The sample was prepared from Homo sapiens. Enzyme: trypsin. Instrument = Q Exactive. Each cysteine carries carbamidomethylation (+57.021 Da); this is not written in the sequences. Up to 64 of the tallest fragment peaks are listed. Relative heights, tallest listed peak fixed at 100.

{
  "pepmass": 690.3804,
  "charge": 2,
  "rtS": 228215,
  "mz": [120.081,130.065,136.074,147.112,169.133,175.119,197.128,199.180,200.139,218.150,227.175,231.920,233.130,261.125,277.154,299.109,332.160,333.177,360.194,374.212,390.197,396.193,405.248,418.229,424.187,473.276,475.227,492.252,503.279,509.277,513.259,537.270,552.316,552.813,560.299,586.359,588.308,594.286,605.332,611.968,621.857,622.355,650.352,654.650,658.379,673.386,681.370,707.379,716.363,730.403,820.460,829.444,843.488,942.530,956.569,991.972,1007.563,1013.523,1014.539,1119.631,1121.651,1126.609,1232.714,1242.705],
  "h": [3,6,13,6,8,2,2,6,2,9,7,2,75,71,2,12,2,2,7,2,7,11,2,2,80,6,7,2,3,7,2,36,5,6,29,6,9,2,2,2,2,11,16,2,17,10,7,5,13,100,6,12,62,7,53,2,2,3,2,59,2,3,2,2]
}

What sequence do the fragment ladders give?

For precursor m/z 690.3804 and charge 2+: neutral mass 1378.746 Da.

y ladder from the C-terminus, baseline water + proton = 19.018:
y1 147.112: +128.094 = K
y2 218.150: +71.038 = A
y3 333.177: +115.027 = D
y4 390.197: +57.020 = G
y5 503.279: +113.082 = L/I
y6 560.299: +57.020 = G
y7 673.386: +113.087 = L/I
y8 730.403: +57.017 = G
y9 843.488: +113.085 = L/I
y10 956.569: +113.081 = L/I
y11 1119.631: +163.062 = Y
y12 1232.714: +113.083 = L/I
Spacing between the final y ion and MH+: 147.04 = M(+15.99)

Start at 1.007 (a proton) and follow the b series from the N-terminus:
b2 261.125: +260.118 = possibly L/I + M(+15.99), or P + Y
b3 424.187: +163.062 = Y
b4 537.270: +113.083 = L/I
b5 650.352: +113.082 = L/I
b6 707.379: +57.027 = G
b7 820.460: +113.081 = L/I

It matches M(ox)LYLIGLGLGDAK, which is 1378.753 Da by calculation. Note that the steps do not separate L from I.

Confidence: 0.99
Annotation: imm. Y 136.074, y1 147.112, b2-CH4SO 197.128, LI-CO internal 199.180, y2-H2O 200.139, y2 218.150, LI internal 227.175, a2 233.130, b2 261.125, LY internal 277.154, y3 333.177, y4 390.197, a3 396.193, b3 424.187, b4-CH4SO 473.276, y5 503.279, a4 509.277, b4 537.270, y6 560.299, b5-CH4SO 586.359, a5 622.355, b5 650.352, precursor-CH4SO++ 658.379, y7 673.386, precursor-H2O++ 681.370, b6 707.379, y8 730.403, b7 820.460, y9 843.488, y10 956.569, y11 1119.631, y12 1232.714